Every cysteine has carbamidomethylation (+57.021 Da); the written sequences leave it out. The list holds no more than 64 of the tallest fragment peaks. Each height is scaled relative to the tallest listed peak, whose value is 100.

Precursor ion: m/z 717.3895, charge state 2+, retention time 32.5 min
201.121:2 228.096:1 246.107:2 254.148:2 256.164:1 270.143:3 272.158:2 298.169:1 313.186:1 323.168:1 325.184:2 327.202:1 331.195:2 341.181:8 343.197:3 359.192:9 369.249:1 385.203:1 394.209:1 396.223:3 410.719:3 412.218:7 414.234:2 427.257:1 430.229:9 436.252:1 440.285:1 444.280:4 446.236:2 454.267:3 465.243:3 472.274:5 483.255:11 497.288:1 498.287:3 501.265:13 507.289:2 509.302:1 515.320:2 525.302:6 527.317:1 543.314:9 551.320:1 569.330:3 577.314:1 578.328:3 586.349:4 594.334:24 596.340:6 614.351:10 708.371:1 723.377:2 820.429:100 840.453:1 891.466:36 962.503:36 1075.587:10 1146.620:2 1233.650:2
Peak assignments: 594.334: y6; 723.377: y7; 820.429: y8; 410.719: y8^2+; 891.466: y9; 446.236: y9^2+; 962.503: y10; 1075.587: y11; 1146.620: y12; 1233.650: y13; 201.121: b2; 359.192: b4; 472.274: b5; 543.314: b6; 614.351: b7; 840.453: b9; 577.314: y6-17; 270.143: b3-18; 341.181: b4-18; 454.267: b5-18; 525.302: b6-18; 596.340: b7-18; 331.195: a4; 444.280: a5; 515.320: a6; 228.096: internal SSA-18; 246.107: internal SSA; 254.148: internal SAL-18; 256.164: internal ALA; 272.158: internal SAL; 323.168: internal PGPA; 327.202: internal ALAA; 343.197: internal SALA
Proposed sequence: LSSALAAPEPPGPAR
Est. probability: 99%
Error: -2.1 ppm
Matched intensity: 79%
Cleavages seen: 8 of 14
Order not shown by the fragments: L1-S2, P10-R15

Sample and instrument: Recorded for this sample: run type: standard. Fragmentation mode: HCD. Sample: chemically synthesised peptides.